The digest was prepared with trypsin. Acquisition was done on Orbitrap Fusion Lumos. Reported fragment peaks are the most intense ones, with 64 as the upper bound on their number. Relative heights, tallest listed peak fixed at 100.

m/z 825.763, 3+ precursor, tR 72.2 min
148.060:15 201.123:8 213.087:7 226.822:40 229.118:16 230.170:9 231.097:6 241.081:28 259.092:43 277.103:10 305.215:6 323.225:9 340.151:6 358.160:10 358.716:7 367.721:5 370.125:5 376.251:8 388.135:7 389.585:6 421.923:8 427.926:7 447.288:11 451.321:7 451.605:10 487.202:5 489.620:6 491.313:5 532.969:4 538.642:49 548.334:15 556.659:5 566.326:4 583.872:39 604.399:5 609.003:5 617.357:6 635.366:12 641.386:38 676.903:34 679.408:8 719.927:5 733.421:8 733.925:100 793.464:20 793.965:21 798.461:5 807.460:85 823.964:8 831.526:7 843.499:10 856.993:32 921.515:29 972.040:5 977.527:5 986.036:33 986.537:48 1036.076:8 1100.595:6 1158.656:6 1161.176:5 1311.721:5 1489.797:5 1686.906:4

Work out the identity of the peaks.
148.060: y1
201.123: VE-CO internal
229.118: VE internal
259.092: y2-H2O
277.103: y2
305.215: tag ion
340.151: VEE-H2O internal
358.160: VEE internal
376.251: b1
388.135: y3-H2O
447.288: b2
487.202: y4-H2O
548.334: b3
583.872: b6^2
617.357: b4-H2O
635.366: b4
641.386: b7^2
676.903: b8^2
733.925: b9^2
798.461: b10-H2O^2
807.460: b10^2
856.993: b11^2
921.515: b12^2
977.527: b13-NH3^2
986.036: b13^2
986.537: b13^2+i

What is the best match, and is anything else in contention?
[TMTpro]-AATSVK[TMTpro]DANFVEEVEEE
Probability: 99%